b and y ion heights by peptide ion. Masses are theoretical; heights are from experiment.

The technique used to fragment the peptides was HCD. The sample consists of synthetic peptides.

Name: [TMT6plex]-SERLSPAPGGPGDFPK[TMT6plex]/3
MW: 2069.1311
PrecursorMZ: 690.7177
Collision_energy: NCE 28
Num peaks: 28
237.168 3 y_2^2
301.677 1 b_3^2
317.202 1 b_1
358.219 1 b_4^2
376.276 8 y_1
401.735 4 b_5^2
445.253 12 y_6^2
446.245 2 b_2
473.328 26 y_2
473.763 4 y_7^2
485.780 12 b_7^2
534.306 4 b_8^2
550.801 28 y_9^2
562.817 4 b_9^2
591.327 12 b_10^2
620.397 42 y_3
639.854 2 b_11^2
668.365 4 b_12^2
678.361 1 y_12^2
725.878 100 b_13^2
792.445 2 y_5
799.412 13 b_14^2
802.462 1 b_5
812.954 2 y_14^2
889.498 3 y_6
970.552 6 b_7
1003.541 2 y_8
1100.594 3 y_9

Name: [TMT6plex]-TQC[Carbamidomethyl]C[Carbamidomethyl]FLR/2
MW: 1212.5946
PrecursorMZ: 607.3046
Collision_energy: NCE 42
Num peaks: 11
175.119 100 y_1
288.203 10 y_2
331.218 20 b_1
435.271 9 y_3
459.276 43 b_2
595.302 7 y_4
619.307 34 b_3
755.333 9 y_5
779.338 36 b_4
883.391 11 y_6
926.406 13 b_5

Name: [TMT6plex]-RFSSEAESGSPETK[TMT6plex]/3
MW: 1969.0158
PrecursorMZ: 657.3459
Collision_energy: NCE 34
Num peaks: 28
193.639 1 b_1^2
310.690 1 b_3^2
352.213 100 y_4^2
354.206 2 b_4^2
376.276 18 y_1
386.271 2 b_1
395.729 9 y_5^2
418.727 18 b_5^2
454.245 8 b_6^2
477.323 41 y_2
518.767 39 b_7^2
562.283 23 b_8^2
590.793 37 b_9^2
606.366 22 y_3
634.309 70 b_10^2
682.836 2 b_11^2
703.419 63 y_4
747.357 7 b_12^2
790.451 5 y_5
797.881 1 b_13^2
836.446 3 b_5
847.472 6 y_6
907.484 9 b_6
934.504 5 y_7
1036.526 5 b_7
1123.558 1 b_8
1180.580 4 b_9
1267.612 6 b_10

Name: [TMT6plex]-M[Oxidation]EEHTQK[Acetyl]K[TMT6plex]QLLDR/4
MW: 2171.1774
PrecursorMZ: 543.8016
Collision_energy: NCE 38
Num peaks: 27
175.119 78 y_1
290.146 6 y_2
377.206 6 b_1
386.678 25 b_4^2
403.230 13 y_3
437.202 10 b_5^2
467.619 6 y_9^3
501.232 3 b_6^2
501.319 41 y_6^2
506.248 12 b_2
510.278 8 b_8^3
513.305 20 y_10^3
516.314 15 y_4
552.964 10 b_9^3
556.319 13 y_11^3
586.372 62 y_7^2
590.659 5 b_10^3
599.334 6 y_12^3
628.354 5 b_11^3
635.291 27 b_3
644.373 16 y_5
650.401 74 y_8^2
666.696 14 b_12^3
700.925 100 y_9^2
769.454 9 y_10^2
772.350 5 b_4
898.497 5 y_12^2

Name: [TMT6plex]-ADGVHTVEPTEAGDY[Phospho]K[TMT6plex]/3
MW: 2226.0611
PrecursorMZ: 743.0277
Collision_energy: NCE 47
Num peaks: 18
301.207 7 b_1
355.195 41 b_5^2
367.670 1 y_3^2
376.276 19 y_1
396.181 2 y_4^2
405.719 22 b_6^2
416.234 33 b_2
455.253 1 b_7^2
473.256 59 b_3
519.775 1 b_8^2
572.324 100 b_4
619.305 17 y_2
709.383 9 b_5
734.332 3 y_3
791.354 8 y_4
810.431 2 b_6
862.391 4 y_5
1092.481 1 y_7

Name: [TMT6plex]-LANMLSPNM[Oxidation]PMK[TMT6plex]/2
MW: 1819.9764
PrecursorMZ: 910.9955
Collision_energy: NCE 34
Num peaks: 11
343.254 71 b_1
376.276 71 y_1
414.291 57 b_2
528.334 57 b_3
604.369 93 y_3
659.375 71 b_4
772.459 79 b_5
859.491 100 b_6
962.500 29 y_6
1049.532 14 y_7
1070.587 14 b_8

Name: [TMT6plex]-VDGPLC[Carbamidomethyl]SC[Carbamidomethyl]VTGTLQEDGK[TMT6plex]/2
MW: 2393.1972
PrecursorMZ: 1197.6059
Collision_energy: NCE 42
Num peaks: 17
329.239 24 b_1
376.276 18 y_1
433.297 85 y_2
444.266 100 b_2
501.287 24 b_3
548.324 15 y_3
598.340 11 b_4
677.367 10 y_4
711.424 16 b_5
805.425 9 y_5
871.455 6 b_6
918.509 5 y_6
958.487 5 b_7
1076.578 6 y_8
1118.517 8 b_8
1177.626 3 y_9
1217.586 3 b_9

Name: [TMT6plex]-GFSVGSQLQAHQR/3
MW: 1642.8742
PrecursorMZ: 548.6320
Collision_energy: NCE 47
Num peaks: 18
175.119 35 y_1
220.622 7 y_3^2
256.140 2 y_4^2
287.192 20 b_1
303.178 21 y_2
434.260 40 b_2
440.236 20 y_3
511.274 31 y_4
521.292 100 b_3
620.361 27 b_4
639.332 24 y_5
677.382 37 b_5
735.389 4 b_12^2
752.416 13 y_6
764.414 14 b_6
880.475 2 y_7
892.473 8 b_7
1024.528 2 y_9

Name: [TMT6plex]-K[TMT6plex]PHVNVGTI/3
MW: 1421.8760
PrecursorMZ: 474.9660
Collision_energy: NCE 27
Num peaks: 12
132.102 32 y_1
233.150 32 y_2
290.171 4 y_3
294.218 5 b_1^2
389.239 2 y_4
411.274 27 b_3^2
460.808 33 b_4^2
517.829 73 b_5^2
567.363 47 b_6^2
587.428 3 b_1
595.874 100 b_7^2
646.398 56 b_8^2

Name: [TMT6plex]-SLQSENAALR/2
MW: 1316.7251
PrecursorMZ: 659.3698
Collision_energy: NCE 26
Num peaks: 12
175.119 100 y_1
317.202 52 b_1
430.286 45 b_2
544.320 66 y_5
558.345 39 b_3
760.395 35 y_7
774.419 61 b_5
888.453 60 y_8
959.500 27 b_7
1001.537 51 y_9
1030.537 76 b_8
1143.621 92 b_9

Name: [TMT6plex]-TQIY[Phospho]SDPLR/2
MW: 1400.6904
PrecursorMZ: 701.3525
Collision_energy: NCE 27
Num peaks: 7
175.119 10 y_1
331.218 4 b_1
385.256 100 y_3
459.276 3 b_2
572.361 2 b_3
1017.449 37 b_6
1227.586 2 b_8

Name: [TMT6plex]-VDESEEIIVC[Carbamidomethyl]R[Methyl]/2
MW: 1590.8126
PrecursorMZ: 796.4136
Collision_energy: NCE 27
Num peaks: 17
189.135 54 y_1
329.239 45 b_1
444.266 100 b_2
561.318 11 y_4
573.308 44 b_3
674.402 22 y_5
789.383 32 b_5
803.444 26 y_6
918.425 43 b_6
932.487 13 y_7
1019.519 36 y_8
1031.509 49 b_7
1144.594 41 b_8
1148.562 68 y_9
1243.662 32 b_9
1263.589 49 y_10
1403.693 24 b_10

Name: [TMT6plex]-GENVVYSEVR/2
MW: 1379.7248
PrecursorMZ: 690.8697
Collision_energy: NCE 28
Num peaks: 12
175.119 31 y_1
274.187 100 y_2
416.234 10 b_2
530.277 7 b_3
629.346 18 b_4
653.325 7 y_5
728.414 27 b_5
891.477 12 b_6
965.505 7 y_8
978.509 7 b_7
1107.552 52 b_8
1206.620 13 b_9

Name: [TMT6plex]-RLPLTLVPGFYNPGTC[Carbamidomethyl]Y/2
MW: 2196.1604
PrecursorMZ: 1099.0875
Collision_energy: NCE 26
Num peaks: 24
342.112 10 y_2
386.271 6 b_1
443.159 3 y_3
499.355 5 b_2
597.234 100 y_5
662.421 2 b_10^2
709.492 4 b_4
711.277 14 y_6
743.953 4 b_11^2
800.974 25 b_12^2
810.540 2 b_5
849.501 3 b_13^2
874.340 3 y_7
878.011 7 b_14^2
923.624 12 b_6
928.535 20 b_15^2
1008.551 16 b_16^2
1022.692 79 b_7
1175.483 55 y_10
1176.767 2 b_9
1274.551 4 y_11
1323.835 4 b_10
1486.898 7 b_11
1600.941 18 b_12